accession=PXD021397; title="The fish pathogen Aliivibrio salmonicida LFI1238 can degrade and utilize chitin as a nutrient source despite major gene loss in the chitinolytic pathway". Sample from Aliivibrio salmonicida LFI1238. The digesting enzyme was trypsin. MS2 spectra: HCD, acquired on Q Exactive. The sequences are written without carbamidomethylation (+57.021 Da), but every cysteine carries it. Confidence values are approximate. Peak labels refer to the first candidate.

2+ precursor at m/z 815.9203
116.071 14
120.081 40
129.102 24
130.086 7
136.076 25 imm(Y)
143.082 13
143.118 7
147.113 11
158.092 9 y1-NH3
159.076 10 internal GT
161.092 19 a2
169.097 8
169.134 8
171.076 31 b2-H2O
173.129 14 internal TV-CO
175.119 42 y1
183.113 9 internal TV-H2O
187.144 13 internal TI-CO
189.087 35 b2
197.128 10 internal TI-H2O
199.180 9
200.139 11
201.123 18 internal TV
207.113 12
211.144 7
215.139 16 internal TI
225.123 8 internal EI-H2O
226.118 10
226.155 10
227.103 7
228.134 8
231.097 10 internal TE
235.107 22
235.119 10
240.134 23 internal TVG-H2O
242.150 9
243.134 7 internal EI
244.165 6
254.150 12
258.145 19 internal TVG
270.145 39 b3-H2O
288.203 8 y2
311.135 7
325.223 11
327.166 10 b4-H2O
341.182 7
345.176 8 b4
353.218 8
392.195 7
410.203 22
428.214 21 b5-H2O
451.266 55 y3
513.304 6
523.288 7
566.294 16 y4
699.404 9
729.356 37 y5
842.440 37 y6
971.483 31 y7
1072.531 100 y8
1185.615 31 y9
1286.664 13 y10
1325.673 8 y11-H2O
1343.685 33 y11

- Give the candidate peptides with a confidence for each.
  STVGTITEIYDYLR
Estimated confidence: very high

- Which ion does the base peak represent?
  m/z: 1072.531 | Ion: y8 | Description: the last 8 residues (TEIYDYLR), charge 1+

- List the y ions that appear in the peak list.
  y1, y2, y3, y4, y5, y6, y7, y8, y9, y10 and y11.